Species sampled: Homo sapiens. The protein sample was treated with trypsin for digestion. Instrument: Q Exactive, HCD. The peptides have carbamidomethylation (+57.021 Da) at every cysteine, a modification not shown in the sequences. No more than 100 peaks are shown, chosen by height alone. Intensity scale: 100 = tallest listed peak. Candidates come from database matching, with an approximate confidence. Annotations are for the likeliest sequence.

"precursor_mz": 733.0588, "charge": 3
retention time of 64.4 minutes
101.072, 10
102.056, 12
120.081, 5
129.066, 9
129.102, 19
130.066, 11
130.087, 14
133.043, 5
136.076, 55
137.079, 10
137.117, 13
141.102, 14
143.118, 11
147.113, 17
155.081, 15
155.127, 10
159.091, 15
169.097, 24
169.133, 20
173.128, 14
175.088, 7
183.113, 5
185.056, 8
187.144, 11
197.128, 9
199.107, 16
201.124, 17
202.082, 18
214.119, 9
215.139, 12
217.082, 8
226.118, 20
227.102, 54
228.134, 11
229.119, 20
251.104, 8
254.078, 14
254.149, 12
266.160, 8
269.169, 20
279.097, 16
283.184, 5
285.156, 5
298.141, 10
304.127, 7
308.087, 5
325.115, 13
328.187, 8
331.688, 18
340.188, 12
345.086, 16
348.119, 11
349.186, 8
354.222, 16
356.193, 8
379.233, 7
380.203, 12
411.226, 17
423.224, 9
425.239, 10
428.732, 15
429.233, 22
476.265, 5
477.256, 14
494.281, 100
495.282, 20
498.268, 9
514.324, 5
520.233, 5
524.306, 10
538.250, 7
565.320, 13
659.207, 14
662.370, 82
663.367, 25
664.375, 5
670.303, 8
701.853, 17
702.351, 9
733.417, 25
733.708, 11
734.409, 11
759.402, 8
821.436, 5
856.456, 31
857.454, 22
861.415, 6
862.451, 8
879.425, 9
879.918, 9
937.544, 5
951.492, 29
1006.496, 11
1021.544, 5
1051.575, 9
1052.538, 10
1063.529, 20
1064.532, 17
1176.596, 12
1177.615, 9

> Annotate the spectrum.
mz,ion
155.127,y1
269.169,y2
494.281,y4
565.320,y5
662.370,y6
331.688,y6^2
862.451,y8
1006.496,y10
1063.529,y11
1176.596,y12
701.853,y14^2
229.119,b2
328.187,b3
429.233,b4
1021.544,b10
137.117,y1-18
380.203,y3-17
477.256,y4-17
411.226,b4-18
524.306,b5-18
201.124,a2
202.082,GGS internal
228.134,IGG internal
254.149,GPV internal
298.141,EAP internal
340.188,PEI internal
423.224,PVPE internal
101.072,Imm-Q
102.056,Imm-E
495.282,y4 iso1
663.367,y6 iso1
664.375,y6 iso2
702.351,y14^2 iso1
1064.532,y11 iso1

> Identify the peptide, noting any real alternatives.
LDVTLGPVPEIGGSEAPAPQNK(+8)
ID confidence: very strong, 99%
Close rivals: none

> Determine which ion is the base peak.
Peak m/z 494.281 -> y4: the last 4 residues (PQNK), charge 1+.

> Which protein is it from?
Probable rRNA-processing protein EBP2 (EBNA1BP2, Q99848), residues 70 to 91.